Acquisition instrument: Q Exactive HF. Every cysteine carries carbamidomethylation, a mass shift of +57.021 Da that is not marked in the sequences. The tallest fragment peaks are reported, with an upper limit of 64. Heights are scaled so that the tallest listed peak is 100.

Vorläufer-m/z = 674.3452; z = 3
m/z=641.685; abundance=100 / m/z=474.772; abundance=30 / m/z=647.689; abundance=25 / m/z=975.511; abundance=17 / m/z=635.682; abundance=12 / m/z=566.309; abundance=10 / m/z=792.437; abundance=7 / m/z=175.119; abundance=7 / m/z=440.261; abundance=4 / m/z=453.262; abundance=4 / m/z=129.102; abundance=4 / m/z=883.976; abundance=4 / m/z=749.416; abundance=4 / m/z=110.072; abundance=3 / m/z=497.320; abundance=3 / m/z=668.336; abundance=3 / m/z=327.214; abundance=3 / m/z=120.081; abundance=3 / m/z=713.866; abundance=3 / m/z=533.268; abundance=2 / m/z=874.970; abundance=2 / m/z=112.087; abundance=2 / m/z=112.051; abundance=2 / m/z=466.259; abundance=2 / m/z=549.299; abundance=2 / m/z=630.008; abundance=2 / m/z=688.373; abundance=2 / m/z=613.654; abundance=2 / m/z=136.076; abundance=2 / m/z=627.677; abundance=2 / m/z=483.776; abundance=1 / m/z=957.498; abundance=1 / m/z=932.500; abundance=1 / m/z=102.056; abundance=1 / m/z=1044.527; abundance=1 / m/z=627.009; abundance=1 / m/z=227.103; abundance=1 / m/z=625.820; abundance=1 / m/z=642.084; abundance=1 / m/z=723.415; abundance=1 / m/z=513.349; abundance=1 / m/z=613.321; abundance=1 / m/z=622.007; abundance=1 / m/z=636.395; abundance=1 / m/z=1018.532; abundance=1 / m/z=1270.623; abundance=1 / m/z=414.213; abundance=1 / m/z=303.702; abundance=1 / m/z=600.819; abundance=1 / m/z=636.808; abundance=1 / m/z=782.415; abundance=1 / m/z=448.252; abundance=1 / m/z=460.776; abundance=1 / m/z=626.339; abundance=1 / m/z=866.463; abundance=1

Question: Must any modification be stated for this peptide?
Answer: Yes, phosphorylation on S9.

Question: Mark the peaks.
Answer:
m/z 175.119: y1
m/z 448.252: y4
m/z 549.299: y5
m/z 749.416: y7
m/z 975.511: y9
m/z 327.214: b3
m/z 497.320: b5
m/z 440.261: b8^2+
m/z 636.808: b11^2+
m/z 957.498: y9-H2O
m/z 1044.527: y10-H3PO4
m/z 1270.623: y12-H3PO4
m/z 713.866: y13-H3PO4^2+
m/z 883.976: y17-H3PO4^2+
m/z 636.395: b6-NH3
m/z 474.772: b9-H3PO4^2+
m/z 874.970: b17-H3PO4^2+
m/z 641.685: precursor-H3PO4^3+
m/z 668.336: precursor-H2O^3+
m/z 227.103: int. PE
m/z 102.056: imm(E)
m/z 112.087: imm(R-NH3)

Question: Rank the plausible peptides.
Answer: RLGGLRPES[Phospho]PESLTSVSR
Confidence: confident

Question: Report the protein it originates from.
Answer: Coiled-coil domain-containing protein 86 (CCDC86, Q9H6F5), residues 10 to 27.

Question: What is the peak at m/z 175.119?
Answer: The peak at m/z 175.119 comes from y1, that is, the last residue (R), charge 1+.